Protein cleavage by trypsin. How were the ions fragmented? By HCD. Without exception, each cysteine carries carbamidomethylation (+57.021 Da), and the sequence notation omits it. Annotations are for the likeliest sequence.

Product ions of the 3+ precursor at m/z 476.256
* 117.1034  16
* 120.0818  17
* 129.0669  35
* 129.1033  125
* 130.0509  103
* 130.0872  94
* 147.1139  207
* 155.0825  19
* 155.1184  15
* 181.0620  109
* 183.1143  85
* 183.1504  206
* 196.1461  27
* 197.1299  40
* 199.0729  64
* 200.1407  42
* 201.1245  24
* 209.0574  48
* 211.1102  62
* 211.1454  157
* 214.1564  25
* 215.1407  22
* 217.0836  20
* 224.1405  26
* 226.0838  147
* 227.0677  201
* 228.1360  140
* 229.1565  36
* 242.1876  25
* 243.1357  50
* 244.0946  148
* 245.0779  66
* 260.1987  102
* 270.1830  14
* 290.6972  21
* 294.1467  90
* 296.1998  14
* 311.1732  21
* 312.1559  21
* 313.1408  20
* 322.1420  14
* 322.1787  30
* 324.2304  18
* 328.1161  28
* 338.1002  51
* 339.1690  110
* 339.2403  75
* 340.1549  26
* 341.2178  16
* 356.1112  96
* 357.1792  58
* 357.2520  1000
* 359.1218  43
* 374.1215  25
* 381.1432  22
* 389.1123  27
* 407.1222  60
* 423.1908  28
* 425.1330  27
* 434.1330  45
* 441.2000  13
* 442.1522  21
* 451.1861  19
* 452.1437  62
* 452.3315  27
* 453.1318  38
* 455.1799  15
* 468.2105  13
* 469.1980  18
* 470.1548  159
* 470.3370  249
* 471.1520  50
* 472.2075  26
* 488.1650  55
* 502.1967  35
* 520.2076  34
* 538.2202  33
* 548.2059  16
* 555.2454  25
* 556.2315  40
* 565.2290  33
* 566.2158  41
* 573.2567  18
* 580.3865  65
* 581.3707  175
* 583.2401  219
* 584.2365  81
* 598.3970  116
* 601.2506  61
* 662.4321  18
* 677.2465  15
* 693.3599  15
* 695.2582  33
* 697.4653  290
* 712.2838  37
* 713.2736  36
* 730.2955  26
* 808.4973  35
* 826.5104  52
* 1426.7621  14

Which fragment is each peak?
- 147.1139: y1
- 260.1987: y2
- 357.2520: y3
- 470.3370: y4
- 598.3970: y5
- 697.4653: y6
- 826.5104: y7
- 245.0779: b2
- 374.1215: b3
- 488.1650: b4
- 601.2506: b5
- 730.2955: b6
- 129.1033: y1-H2O
- 130.0872: y1-NH3
- 242.1876: y2-H2O
- 339.2403: y3-H2O
- 581.3707: y5-NH3
- 808.4973: y7-H2O
- 227.0677: b2-H2O
- 356.1112: b3-H2O
- 470.1548: b4-H2O
- 583.2401: b5-H2O
- 712.2838: b6-H2O
- 713.2736: b6-NH3
- 217.0836: a2
- 573.2567: a5
- 183.1504: IP-CO internal
- 200.1407: NL-CO internal
- 211.1454: IP internal
- 215.1407: LE-CO internal
- 226.0838: EN-H2O internal
- 228.1360: NL internal
- 243.1357: LE internal
- 244.0946: EN internal
- 324.2304: IPL internal
- 339.1690: ENL-H2O internal
- 341.2178: VQI internal
- 357.1792: ENL internal
- 359.1218: DEN internal
- 472.2075: DENL internal

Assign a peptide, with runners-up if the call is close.
EDENLEVQIPLK, probability 0.99

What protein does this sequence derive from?
Protocadherin-20 (PCDH20, Q8N6Y1), residues 922 to 933.

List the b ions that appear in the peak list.
b2, b3, b4, b5 and b6.

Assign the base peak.
Ion y3 is the peak at m/z 357.2520: the last 3 residues (PLK), charge 1+.

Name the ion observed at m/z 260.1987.
The m/z 260.1987 peak is y2, meaning the last 2 residues (LK), charge 1+.